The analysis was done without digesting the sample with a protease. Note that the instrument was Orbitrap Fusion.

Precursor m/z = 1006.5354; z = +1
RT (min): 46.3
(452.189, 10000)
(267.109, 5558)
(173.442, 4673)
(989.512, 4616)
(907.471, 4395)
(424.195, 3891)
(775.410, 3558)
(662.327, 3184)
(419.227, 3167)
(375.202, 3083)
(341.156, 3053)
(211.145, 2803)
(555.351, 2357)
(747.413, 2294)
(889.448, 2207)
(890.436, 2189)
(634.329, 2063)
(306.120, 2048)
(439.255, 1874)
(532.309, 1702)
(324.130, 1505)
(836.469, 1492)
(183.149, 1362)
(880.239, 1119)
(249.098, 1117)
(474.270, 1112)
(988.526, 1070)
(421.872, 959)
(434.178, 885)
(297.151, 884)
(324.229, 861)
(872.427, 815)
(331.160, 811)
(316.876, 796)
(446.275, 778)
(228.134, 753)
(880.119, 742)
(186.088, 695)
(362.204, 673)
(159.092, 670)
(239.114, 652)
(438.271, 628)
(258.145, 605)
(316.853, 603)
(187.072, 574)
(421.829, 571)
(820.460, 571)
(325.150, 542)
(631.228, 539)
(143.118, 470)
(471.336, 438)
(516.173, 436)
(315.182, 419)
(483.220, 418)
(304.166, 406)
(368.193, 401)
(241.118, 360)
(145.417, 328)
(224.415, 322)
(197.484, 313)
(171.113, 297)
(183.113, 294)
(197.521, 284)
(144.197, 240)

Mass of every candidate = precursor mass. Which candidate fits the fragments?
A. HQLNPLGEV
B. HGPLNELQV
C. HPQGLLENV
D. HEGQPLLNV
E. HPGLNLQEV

Selected: D, HEGQPLLNV. Totals of matched b and y ions: 1 for A, 1 for B, 2 for C, 7 for D and 1 for E.

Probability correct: 99%
Ions assigned: 239.114 [a2], 267.109 [b2], 324.130 [b3], 324.229 [internal PLL], 424.195 [a4], 434.178 [b4-H2O], 438.271 [internal PLLN], 452.189 [b4], 555.351 [y5], 634.329 [a6], 662.327 [b6], 747.413 [a7], 775.410 [b7], 872.427 [b8-NH3], 889.448 [b8], 988.526 [parent-H2O], 989.512 [parent-NH3]